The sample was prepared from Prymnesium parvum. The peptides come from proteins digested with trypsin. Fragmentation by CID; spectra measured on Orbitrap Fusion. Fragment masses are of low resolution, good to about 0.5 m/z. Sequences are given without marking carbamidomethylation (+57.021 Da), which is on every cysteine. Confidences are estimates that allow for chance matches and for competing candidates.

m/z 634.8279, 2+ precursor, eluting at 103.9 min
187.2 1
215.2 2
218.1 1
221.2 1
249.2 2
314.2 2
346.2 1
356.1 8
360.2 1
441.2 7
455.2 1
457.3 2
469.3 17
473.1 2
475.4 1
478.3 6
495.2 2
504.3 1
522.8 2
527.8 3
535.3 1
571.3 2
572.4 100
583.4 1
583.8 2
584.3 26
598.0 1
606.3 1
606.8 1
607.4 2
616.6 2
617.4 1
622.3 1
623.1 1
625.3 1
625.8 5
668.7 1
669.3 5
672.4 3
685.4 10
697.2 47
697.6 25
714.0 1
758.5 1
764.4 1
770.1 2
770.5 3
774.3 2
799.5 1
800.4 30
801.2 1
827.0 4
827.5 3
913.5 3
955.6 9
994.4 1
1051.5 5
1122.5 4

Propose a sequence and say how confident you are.
(-17.03)-QLMIDIPEAQK
Probability correct: 99%

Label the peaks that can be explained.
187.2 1 ?
215.2 2 ?
218.1 1 ?
221.2 1 ?
249.2 2 ?
314.2 2 ?
346.2 1 ?
356.1 8 b3
360.2 1 ?
441.2 7 a4
455.2 1 ?
457.3 2 ?
469.3 17 b4
473.1 2 ?
475.4 1 ?
478.3 6 ?
495.2 2 ?
504.3 1 ?
522.8 2 y9++
527.8 3 ?
535.3 1 ?
571.3 2 ?
572.4 100 y5
583.4 1 ?
583.8 2 ?
584.3 26 b5
598.0 1 ?
606.3 1 ?
606.8 1 ?
607.4 2 ?
616.6 2 ?
617.4 1 ?
622.3 1 ?
623.1 1 ?
625.3 1 ?
625.8 5 precursor-H2O++
668.7 1 ?
669.3 5 a6
672.4 3 ?
685.4 10 y6
697.2 47 b6
697.6 25 ?
714.0 1 ?
758.5 1 ?
764.4 1 ?
770.1 2 ?
770.5 3 ?
774.3 2 ?
799.5 1 ?
800.4 30 y7
801.2 1 ?
827.0 4 ?
827.5 3 ?
913.5 3 y8
955.6 9 ?
994.4 1 ?
1051.5 5 ?
1122.5 4 b10

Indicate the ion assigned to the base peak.
That peak, m/z 572.4, is y5: the last 5 residues (PEAQK), charge 1+.

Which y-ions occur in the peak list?
y5, y6, y7, y8 and y9.

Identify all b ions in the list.
b3, b4, b5, b6 and b10.